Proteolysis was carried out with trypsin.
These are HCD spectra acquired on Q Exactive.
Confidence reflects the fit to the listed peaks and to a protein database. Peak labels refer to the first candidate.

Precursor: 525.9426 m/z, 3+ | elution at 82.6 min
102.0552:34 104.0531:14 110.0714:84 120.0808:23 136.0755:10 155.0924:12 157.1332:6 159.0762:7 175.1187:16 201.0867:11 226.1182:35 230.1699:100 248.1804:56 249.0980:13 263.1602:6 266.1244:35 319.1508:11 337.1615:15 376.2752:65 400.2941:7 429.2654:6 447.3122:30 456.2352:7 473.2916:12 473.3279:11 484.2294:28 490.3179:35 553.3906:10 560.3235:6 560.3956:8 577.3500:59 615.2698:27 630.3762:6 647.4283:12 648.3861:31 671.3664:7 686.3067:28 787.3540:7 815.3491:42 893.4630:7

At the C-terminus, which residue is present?
Lysine, i.e. K.

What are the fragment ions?
230.1699 (tag ion), 110.0714 (imm. H), 376.2752 (y1), 577.3500 (y3), 815.3491 (b7), 490.3179 (y2), 266.1244 (b2), 102.0552 (imm. E), 648.3861 (y4), 484.2294 (b4), 686.3067 (b6), 615.2698 (b5), 120.0808 (imm. F), 337.1615 (b3), 104.0531 (imm. M), 249.0980 (b2-NH3), 473.2916 (y2-NH3), 319.1508 (b3-H2O), 201.0867 (internal-AE), 787.3540 (a7), 456.2352 (a4), 159.0762 (internal-AS), 560.3235 (y3-NH3), 630.3762 (y4-H2O)

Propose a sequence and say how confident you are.
HQAFMAELASNK[TMT6plex]
ID confidence: near certain
Alternatives: n/a

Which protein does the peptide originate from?
Spectrin beta chain, non-erythrocytic 1 (Sptbn1, Q62261), residues 1316 to 1327.

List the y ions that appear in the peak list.
y1, y2, y3 and y4.

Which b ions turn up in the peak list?
b2, b3, b4, b5, b6 and b7.

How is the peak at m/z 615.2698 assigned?
The ion b5 gives the peak at m/z 615.2698; it corresponds to the first 5 residues (HQAFM), charge 1+.